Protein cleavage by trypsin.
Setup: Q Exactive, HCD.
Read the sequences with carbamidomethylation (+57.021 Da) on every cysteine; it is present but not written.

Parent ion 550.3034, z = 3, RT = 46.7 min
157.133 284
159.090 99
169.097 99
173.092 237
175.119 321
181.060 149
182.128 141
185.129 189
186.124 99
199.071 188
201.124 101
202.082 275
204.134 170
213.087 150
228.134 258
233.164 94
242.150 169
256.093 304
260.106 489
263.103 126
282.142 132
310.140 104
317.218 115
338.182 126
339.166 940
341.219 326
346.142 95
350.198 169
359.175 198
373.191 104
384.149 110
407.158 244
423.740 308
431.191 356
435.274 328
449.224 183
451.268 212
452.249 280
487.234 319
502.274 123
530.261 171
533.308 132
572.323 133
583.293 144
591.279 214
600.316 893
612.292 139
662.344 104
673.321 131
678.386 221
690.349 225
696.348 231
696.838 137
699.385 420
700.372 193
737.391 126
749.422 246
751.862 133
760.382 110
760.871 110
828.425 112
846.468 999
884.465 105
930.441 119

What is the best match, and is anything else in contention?
ALYDQVLPAFDVLGK - 0.99

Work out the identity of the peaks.
846.468 (y(8)) | 431.191 (int PAFD) | 341.219 (int QVL) | 423.740 (y(8)(2+)) | 157.133 (a(2)) | 749.422 (y(7)) | 407.158 (int YDQ) | 690.349 (b(6)) | 678.386 (y(6)) | 591.279 (b(5)) | 185.129 (b(2)) | 530.261 (int PAFDV) | 204.134 (y(2)) | 673.321 (b(6)-NH3) | 317.218 (y(3)) | 186.124 (y(2)-H2O)

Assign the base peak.
That's y(8) at m/z 846.468, in other words the last 8 residues (PAFDVLGK), charge 1+.

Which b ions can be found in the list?
b2, b5 and b6.

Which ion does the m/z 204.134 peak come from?
m/z 204.134, ion y(2), the last 2 residues (GK), charge 1+.

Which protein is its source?
Glyoxylate/succinic semialdehyde reductase 1 (LOC104217511, A0A1U7VVX0, Nicotiana sylvestris), residues 142 to 156.